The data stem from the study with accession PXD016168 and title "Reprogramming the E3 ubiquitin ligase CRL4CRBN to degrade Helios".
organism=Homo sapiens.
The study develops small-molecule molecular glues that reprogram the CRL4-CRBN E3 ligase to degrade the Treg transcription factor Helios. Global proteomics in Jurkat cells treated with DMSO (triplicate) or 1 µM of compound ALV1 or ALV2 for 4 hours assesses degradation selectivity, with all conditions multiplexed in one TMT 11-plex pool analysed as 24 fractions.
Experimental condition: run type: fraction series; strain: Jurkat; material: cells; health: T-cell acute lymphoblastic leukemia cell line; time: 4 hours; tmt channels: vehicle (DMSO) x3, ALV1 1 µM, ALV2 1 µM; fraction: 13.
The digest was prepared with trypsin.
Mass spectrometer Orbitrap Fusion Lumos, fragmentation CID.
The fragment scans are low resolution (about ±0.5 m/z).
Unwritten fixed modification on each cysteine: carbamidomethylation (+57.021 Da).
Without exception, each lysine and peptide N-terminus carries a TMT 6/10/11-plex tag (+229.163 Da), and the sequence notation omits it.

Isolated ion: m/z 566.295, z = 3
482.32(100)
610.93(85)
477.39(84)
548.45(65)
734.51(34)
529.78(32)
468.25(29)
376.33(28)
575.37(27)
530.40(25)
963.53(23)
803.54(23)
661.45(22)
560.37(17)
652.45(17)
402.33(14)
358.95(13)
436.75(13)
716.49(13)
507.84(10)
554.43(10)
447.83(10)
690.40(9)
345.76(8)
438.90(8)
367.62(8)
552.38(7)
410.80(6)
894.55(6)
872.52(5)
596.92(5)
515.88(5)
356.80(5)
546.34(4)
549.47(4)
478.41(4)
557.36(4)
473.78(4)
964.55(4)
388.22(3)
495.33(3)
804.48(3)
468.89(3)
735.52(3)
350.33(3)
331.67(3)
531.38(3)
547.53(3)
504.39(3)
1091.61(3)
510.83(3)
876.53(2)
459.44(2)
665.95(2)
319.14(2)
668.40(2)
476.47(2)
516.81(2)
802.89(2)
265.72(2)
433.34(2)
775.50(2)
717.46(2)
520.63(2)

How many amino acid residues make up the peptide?
Peptide length = 9 residues.

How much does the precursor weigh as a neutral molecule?
Evaluating 3 × (m/z − 1.00728) gives 1695.863 Da.

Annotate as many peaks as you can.
376.33,y1
477.39,y2
548.45,y3
734.51,y4
894.55,y5
447.83,y5 2+
504.39,y6 2+
665.95,y8 2+
530.40,b2
690.40,b3
345.76,b3 2+
803.54,b4
402.33,b4 2+
963.53,b5
482.32,b5 2+
610.93,b7 2+
661.45,b8 2+
459.44,y2-H2O
716.49,y4-H2O
358.95,y4-H2O 2+
876.53,y5-H2O
652.45,b8-H2O 2+
575.37,b6 2+ or y7-H2O 2+
560.37,prec-H2O 3+
478.41,y2 isotope
549.47,y3 isotope
717.46,y4-H2O isotope
735.52,y4 isotope
804.48,b4 isotope
964.55,b5 isotope

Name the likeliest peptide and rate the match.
{"HYCLCWATK": 0.99}

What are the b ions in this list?
b2, b3, b4, b5, b7 and b8.

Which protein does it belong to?
Leucine carboxyl methyltransferase 1 (LCMT1, Q9UIC8), residues 314 to 322.